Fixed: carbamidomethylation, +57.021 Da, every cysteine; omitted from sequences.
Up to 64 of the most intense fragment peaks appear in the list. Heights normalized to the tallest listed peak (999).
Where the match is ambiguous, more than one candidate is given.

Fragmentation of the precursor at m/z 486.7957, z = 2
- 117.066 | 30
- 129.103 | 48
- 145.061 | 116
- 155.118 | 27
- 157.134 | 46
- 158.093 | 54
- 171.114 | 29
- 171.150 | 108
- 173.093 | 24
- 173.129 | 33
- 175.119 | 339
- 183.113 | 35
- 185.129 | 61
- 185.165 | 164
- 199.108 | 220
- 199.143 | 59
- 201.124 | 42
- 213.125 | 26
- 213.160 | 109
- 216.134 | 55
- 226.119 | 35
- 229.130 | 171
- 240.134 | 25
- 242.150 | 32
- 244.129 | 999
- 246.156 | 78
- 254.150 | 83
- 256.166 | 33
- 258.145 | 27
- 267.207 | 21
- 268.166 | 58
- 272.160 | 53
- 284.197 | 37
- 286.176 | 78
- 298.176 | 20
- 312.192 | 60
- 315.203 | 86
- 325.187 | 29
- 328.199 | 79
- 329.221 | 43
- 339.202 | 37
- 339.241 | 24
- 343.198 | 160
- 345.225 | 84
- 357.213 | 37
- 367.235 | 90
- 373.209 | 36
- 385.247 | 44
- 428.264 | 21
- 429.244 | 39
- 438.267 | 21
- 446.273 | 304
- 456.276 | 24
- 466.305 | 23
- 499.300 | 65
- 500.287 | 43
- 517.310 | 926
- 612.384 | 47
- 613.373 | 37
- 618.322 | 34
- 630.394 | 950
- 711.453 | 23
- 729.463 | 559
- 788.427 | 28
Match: SGVVLATVAR, 99%
Modifications: none
Chemical formula: C42H77N13O13
Intensity explained: 88%
Measured neutral mass: 971.577 Da
Interpreted peaks: 117.066 = a2, 145.061 = b2, 157.134 = internal LA-CO, 158.093 = y1-NH3, 171.114 = internal VA, 171.150 = internal VV-CO, 173.093 = internal AT, 173.129 = internal TV-CO, 175.119 = y1, 183.113 = internal TV-H2O, 185.129 = internal LA, 185.165 = internal VL-CO, 199.143 = internal VV, 201.124 = internal TV, 213.160 = internal VL, 216.134 = a3, 226.119 = b3-H2O, 229.130 = y2-NH3, 244.129 = b3, 246.156 = y2, 254.150 = internal ATV-H2O, 256.166 = internal GVV, 268.166 = internal LAT-H2O, 272.160 = internal ATV, 284.197 = internal VLA, 286.176 = internal LAT, 315.203 = a4, 325.187 = b4-H2O, 328.199 = y3-NH3, 343.198 = b4, 345.225 = y3, 385.247 = internal VLAT, 428.264 = y4-H2O, 429.244 = y4-NH3, 438.267 = b5-H2O, 446.273 = y4, 499.300 = y5-H2O, 500.287 = y5-NH3, 517.310 = y5, 612.384 = y6-H2O, 613.373 = y6-NH3, 630.394 = y6, 711.453 = y7-H2O, 729.463 = y7

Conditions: Sample details: run type: standard. Spectra were acquired by HCD fragmentation. These are synthetic peptides, not a digest.